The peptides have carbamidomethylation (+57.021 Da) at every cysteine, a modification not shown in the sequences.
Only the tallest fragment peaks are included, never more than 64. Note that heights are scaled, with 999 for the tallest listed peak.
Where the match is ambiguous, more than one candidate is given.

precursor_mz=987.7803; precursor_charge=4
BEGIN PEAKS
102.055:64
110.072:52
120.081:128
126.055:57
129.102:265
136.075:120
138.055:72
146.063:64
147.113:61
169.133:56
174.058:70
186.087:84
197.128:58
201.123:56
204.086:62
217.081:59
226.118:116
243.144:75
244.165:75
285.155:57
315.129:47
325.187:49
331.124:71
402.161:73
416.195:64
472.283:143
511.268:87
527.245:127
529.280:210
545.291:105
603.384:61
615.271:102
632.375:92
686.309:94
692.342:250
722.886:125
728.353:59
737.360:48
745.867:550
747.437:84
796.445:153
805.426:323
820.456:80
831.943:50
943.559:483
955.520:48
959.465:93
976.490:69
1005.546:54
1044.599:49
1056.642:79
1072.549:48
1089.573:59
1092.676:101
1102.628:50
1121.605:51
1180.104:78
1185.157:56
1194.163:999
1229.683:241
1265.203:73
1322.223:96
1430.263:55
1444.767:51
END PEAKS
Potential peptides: {"[Acetyl]-MNKLYIGNLSENAAPSDLESIFKDAKIPVSGPFLVK": "probable"}
Molecular formula: C180H287N43O54S; Calculated monoisotopic mass: 3947.0754 Da; From protein: Insulin-like growth factor 2 mRNA-binding protein 3 (IGF2BP3, O00425); Measured neutral mass: 3947.092 Da; Order not shown by the fragments: N2-K3, G7-N8, S10-E11, P15-D17, L18-K26, P28-V29, S30-G31, P32-V35
Peak assignments: y22++ 1194.163; b13++ 745.867; y9+ 943.559; b6+ 805.426; y1-H2O+ 129.102; b5+ 692.342; y23++ 1229.683; b4+ 529.280; y22+++ 796.445; y9++ 472.283; imm F 120.081; imm Y 136.075; b9++ 545.291; y25++ 1322.223; b8-NH3+ 959.465; b4-H2O+ 511.268; internal-NA 186.087; y7+ 747.437; y10+ 1056.642; internal-NK 243.144; y24++ 1265.203; internal-SENA 402.161; internal-SEN 331.124; b1+ 174.058; b8+ 976.490; a1+ 146.063; b3+ 416.195; imm E 102.055; y5+ 603.384; y1+ 147.113; b9+ 1089.573; internal-SE 217.081; internal-PV 197.128; internal-IGN 285.155; internal-PV-CO 169.133; internal-LS 201.123; y22-H2O++ 1185.157; y27++ 1430.263; y19++ 1044.599; b13-NH3++ 737.360; b9-NH3+ 1072.549; internal-ENA 315.129

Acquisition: The biological material was derived from Homo sapiens. Proteolysis: trypsin. Fragmented by HCD.